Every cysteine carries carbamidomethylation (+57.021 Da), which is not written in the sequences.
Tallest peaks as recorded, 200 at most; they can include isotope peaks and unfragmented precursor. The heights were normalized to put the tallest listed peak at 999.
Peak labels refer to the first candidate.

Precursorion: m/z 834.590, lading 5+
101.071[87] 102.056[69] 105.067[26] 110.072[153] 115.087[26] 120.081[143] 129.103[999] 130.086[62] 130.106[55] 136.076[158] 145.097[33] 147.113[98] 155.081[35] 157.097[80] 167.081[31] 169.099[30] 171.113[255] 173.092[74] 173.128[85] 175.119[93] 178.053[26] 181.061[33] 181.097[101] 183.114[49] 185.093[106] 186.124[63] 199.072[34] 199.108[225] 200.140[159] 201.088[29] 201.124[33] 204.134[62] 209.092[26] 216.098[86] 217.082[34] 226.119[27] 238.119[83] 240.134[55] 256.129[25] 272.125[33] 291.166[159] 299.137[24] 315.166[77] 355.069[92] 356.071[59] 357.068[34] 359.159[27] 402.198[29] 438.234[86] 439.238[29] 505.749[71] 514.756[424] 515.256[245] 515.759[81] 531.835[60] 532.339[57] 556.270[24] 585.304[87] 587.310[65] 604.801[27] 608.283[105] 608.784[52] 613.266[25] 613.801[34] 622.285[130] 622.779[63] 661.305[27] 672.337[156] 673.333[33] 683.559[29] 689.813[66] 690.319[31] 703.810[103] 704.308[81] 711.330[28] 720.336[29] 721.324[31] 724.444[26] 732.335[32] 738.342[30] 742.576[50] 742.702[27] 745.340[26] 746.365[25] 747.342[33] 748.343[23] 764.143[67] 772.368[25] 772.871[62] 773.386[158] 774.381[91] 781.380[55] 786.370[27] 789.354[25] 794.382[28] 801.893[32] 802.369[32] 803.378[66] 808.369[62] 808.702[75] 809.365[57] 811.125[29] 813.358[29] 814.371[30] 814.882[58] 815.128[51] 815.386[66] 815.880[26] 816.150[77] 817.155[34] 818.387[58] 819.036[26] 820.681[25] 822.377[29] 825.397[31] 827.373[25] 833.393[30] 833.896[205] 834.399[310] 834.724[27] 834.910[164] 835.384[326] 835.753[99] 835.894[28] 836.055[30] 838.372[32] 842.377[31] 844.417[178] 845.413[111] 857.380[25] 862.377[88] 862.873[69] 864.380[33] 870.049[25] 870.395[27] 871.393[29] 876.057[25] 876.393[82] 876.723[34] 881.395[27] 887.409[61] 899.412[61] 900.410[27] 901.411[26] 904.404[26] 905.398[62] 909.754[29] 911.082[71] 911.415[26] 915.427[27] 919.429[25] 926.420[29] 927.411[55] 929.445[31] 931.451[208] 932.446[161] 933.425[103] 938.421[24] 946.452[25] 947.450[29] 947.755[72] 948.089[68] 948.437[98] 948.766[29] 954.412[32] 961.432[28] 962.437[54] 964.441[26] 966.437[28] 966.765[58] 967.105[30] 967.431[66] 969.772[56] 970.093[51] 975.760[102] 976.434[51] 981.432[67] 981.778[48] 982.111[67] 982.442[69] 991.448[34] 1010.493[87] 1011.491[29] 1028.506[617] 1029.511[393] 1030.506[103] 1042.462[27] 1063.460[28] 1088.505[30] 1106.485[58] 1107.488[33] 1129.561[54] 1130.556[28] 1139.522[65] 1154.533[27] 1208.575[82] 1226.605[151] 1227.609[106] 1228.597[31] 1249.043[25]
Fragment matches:
imm. Q	101.071
imm. E	102.056
imm. H	110.072
imm. F	120.081
y1-H2O+	129.103
y1-NH3+	130.086
y1-H2O+ iso1	130.106
imm. Y	136.076
int. TA-CO	145.097
y1+	147.113
int. TA-H2O	155.081
int. PS-CO	157.097
int. PS-H2O	167.081
int. TP-CO	171.113
int. TA	173.092
int. TP-H2O	181.097
b2-NH3+	183.114
int. PS	185.093
y2-H2O+	186.124
int. SE-H2O	199.072
int. TP	199.108
b2+	200.140
int. AE	201.088
y2+	204.134
int. SQ	216.098
int. SE	217.082
int. PSA-H2O	238.119
int. PSA	256.129
y3+	291.166
b3+	315.166
b4+	402.198
y4+	438.234
y4+ iso1	439.238
y10-H2O++	505.749
y10++	514.756
y10++ iso1	515.256
y10++ iso2	515.759
y11-H2O++	556.270
y5+	585.304
b6+	587.310
y12-H2O++	604.801
b12-H2O++	613.266
y12++	613.801
b12++	622.285
y6+	672.337
b13++	703.810
b13++ iso1	704.308
b14++	747.342
y7+	773.386
b8-NH3+	786.370
b15-NH3++	789.354
b8+	803.378
y8+	844.417
y8+ iso1	845.413
b16++	862.377
b16++ iso1	862.873
b24+++	876.057
b24+++ iso1	876.393
b24+++ iso2	876.723
b17++	926.420
y9+	931.451
y9+ iso1	932.446
b26+++	947.755
b26+++ iso1	948.089
b27+++	981.432
y10-H2O+	1010.493
y10-H2O+ iso1	1011.491
y10+	1028.506
y10+ iso1	1029.511
y10+ iso2	1030.506
b11-H2O+	1088.505
b11+	1106.485
b11+ iso1	1107.488
y11+	1129.561
y11+ iso1	1130.556
b21-NH3++	1154.533
y12-H2O+	1208.575
y12+	1226.605
y12+ iso1	1227.609
Best candidate: AKDSGKSEESSHYSTEKESEKTAESQTPTPSATSFFSGK selected as M+1
Probability: 0.90
Modified residues: none; Chemical formula: C175H271N47O71; Bonds covered: 25 of 38; Protein match: Double-stranded RNA-specific adenosine deaminase (ADAR, P55265)

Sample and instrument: Sample organism: Homo sapiens. Recorded for this sample: material: peripheral blood mononuclear cells; treatment: inflammatory stimulation; extract: nuclear proteins; method: Q Exactive LC-MS/MS. Cleaved with trypsin. Fragmentation = HCD.